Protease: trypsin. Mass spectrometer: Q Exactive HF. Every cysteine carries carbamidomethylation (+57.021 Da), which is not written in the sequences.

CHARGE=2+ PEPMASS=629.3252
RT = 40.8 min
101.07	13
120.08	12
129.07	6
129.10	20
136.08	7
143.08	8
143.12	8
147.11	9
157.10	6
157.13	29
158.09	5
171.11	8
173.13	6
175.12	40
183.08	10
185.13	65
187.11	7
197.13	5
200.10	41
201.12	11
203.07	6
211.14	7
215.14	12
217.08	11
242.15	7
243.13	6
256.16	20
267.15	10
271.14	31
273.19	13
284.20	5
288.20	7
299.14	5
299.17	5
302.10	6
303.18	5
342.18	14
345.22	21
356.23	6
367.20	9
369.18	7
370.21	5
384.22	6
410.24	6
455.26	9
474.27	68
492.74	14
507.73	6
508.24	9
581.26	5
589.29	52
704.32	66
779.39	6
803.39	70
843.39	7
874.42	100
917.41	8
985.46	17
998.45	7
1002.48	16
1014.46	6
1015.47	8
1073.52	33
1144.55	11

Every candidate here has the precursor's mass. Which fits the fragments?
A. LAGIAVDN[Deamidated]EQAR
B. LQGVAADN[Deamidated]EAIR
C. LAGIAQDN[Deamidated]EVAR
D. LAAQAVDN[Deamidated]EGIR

The answer is D.

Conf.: high, 99%
Matched peaks: 101.07 (imm. Q), 143.08 (int(AA)), 143.12 (int(AV-CO)), 157.13 (a2), 158.09 (y1-NH3), 171.11 (int(AV)), 175.12 (y1), 185.13 (b2), 200.10 (int(AQ)), 256.16 (b3), 271.14 (int(AAQ)), 288.20 (y2), 299.17 (int(QAV)), 302.10 (int(N[Deamidated]EG)), 342.18 (int(AAQA)), 345.22 (y3), 356.23 (a4), 367.20 (b4-NH3), 370.21 (int(AQAV)), 384.22 (b4), 455.26 (b5), 474.27 (y4), 492.74 (y9-H2O(2+)), 589.29 (y5), 704.32 (y6), 803.39 (y7), 874.42 (y8), 985.46 (y9-NH3), 1002.48 (y9), 1073.52 (y10), 1144.55 (y11)